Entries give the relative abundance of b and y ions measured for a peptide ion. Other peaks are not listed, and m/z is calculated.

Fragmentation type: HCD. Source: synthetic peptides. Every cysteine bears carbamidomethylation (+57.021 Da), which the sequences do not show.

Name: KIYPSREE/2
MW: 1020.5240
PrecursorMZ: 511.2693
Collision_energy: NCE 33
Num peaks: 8
242.1863 6 b2
309.1481 4 y5++
390.6798 4 y6++
405.2496 6 b3
520.2361 4 y4
617.2889 67 y5
780.3522 100 y6
893.4363 37 y7

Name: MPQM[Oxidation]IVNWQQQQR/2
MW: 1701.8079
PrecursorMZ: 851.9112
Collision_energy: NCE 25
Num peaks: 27
175.1190 16 y1
229.1005 6 b2
303.1775 15 y2
357.1591 18 b3
431.2361 24 y3
504.1945 33 b4
543.7756 1 y8++
559.2947 35 y4
617.2786 43 b5
673.8353 2 y10++
687.3533 49 y5
716.3470 35 b6
737.8646 30 y11++
786.3910 91 y12++
830.3899 16 b7
873.4326 52 y6
987.4755 100 y7
1016.4692 10 b8
1086.5439 86 y8
1144.5278 7 b9
1199.6279 36 y9
1272.5864 6 b10
1346.6633 22 y10
1400.6449 4 b11
1474.7219 14 y11
1528.7035 5 b12
1571.7748 1 y12

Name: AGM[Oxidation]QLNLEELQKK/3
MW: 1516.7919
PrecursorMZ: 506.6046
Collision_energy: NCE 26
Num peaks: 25
129.0659 20 b2
147.1128 7 y1
258.6788 2 y4++
275.2078 6 y2
276.1013 16 b3
323.2001 7 y5++
387.7214 5 y6++
403.2664 7 y3
404.1598 12 b4
444.2635 13 y7++
501.2849 34 y8++
516.3504 13 y4
517.2439 8 b5
557.8270 55 y9++
621.8563 100 y10++
631.2868 17 b6
645.3930 32 y5
695.3740 90 y11++
723.8847 97 y12++
744.3709 9 b7
774.4356 31 y6
873.4135 4 b8
887.5197 10 y7
1001.5626 11 y8
1114.6466 4 y9

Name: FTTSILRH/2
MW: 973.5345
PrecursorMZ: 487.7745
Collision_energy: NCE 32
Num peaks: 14
156.0768 18 y1
249.1234 20 b2
269.6766 4 y4++
312.1779 10 y2
313.1927 7 y5++
363.7165 12 y6++
414.2403 8 y7++
425.2619 26 y3
437.2031 2 b4
538.3460 22 y4
625.3780 55 y5
726.4257 100 y6
819.4723 5 b7
827.4734 31 y7

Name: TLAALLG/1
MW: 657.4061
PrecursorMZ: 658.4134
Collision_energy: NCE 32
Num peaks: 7
189.1234 13 y2
215.1390 35 b2
286.1761 79 b3
302.2074 5 y3
357.2133 100 b4
470.2973 43 b5
583.3813 6 b6

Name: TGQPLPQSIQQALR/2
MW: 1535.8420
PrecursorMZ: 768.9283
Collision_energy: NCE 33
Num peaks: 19
159.0764 7 b2
175.1190 4 y1
287.1350 18 b3
288.2030 2 y2
359.2401 3 y3
384.1878 9 b4
472.2696 1 y8++
487.2987 3 y4
497.2718 8 b5
520.7960 57 y9++
577.3380 3 y10++
615.3573 7 y5
625.8644 6 y11++
728.4413 4 y6
815.4734 16 y7
943.5320 5 y8
1040.5847 100 y9
1153.6688 6 y10
1250.7216 40 y11